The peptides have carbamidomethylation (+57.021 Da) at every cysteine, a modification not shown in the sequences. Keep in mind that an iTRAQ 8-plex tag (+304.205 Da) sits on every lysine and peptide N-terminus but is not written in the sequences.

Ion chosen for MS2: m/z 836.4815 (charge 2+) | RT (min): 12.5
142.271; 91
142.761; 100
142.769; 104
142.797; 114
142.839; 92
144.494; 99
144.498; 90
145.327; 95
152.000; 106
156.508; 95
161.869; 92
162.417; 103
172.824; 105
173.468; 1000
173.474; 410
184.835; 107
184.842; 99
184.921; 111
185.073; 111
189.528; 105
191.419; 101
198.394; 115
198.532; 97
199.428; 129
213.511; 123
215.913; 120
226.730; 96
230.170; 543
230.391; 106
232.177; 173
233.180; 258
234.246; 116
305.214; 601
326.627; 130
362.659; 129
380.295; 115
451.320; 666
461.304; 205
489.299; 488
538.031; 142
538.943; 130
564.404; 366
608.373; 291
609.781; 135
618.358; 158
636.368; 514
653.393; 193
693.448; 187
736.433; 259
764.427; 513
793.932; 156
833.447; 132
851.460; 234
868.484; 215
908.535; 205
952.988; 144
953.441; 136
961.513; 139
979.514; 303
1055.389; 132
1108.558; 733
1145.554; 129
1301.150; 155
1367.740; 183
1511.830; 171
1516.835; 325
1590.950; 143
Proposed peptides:
1. PSFQSQEIK, probability 99%
PTMs: only the fixed ones
Elemental formula: C61[13C]14H122N18[15N]2O22
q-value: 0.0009
Taxon: Saccharomyces cerevisiae
Neutral mass: 1670.948 Da
Fragment matches: 305.214: tag ion | 451.320: y1 | 461.304: a2 | 489.299: b2 | 564.404: y2 | 608.373: a3 | 618.358: b3-H2O | 636.368: b3 | 693.448: y3 | 736.433: a4 | 764.427: b4 | 833.447: b5-H2O | 851.460: b5 | 908.535: y5 | 961.513: b6-H2O | 979.514: b6 | 1108.558: b7

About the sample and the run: The sample material stems from Saccharomyces cerevisiae. The proteins were cleaved with trypsin. Peptides were fragmented with HCD.